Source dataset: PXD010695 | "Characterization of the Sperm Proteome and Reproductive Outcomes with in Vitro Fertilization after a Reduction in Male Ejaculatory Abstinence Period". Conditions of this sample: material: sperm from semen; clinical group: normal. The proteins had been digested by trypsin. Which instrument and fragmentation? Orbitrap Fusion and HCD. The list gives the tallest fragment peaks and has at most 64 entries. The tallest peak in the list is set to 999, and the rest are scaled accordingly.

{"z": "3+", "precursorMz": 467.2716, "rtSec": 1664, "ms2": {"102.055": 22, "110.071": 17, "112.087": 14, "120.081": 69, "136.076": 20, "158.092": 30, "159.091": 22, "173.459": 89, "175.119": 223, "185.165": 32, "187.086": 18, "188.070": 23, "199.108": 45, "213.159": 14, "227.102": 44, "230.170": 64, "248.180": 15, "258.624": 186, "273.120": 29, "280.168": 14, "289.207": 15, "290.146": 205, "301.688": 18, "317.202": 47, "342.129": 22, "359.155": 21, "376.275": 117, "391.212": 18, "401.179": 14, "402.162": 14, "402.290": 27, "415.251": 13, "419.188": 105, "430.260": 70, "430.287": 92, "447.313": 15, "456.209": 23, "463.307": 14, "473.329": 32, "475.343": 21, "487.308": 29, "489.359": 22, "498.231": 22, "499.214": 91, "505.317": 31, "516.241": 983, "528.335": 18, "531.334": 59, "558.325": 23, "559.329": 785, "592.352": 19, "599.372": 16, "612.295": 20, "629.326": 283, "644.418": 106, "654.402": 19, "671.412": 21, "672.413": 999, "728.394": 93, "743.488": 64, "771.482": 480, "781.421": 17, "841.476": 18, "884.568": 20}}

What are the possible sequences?
[+229.1629]-SIELVLPEDR, near certain, 99%

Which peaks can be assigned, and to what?
y1 = 175.119 | y2 = 290.146 | y3 = 419.188 | y4 = 516.241 | y4++ = 258.624 | y5 = 629.326 | y6 = 728.394 | y7 = 841.476 | b1 = 317.202 | b2 = 430.287 | b3 = 559.329 | b4 = 672.413 | b5 = 771.482 | b6 = 884.568 | y1-NH3 = 158.092 | y2-NH3 = 273.120 | y3-H2O = 401.179 | y3-NH3 = 402.162 | y4-H2O = 498.231 | y4-NH3 = 499.214 | y5-NH3 = 612.295 | b4-H2O = 654.402 | a1 = 289.207 | a2 = 402.290 | a3 = 531.334 | a4 = 644.418 | a5 = 743.488 | internal-LV-CO = 185.165 | internal-PE-CO = 199.108 | internal-LV = 213.159 | internal-PE = 227.102 | internal-PED = 342.129 | Imm-E = 102.055 | Imm-R-NH3 = 112.087 | cleaved tag = 230.170

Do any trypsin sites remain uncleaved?
The peptide contains none.

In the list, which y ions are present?
y1, y2, y3, y4, y5, y6 and y7.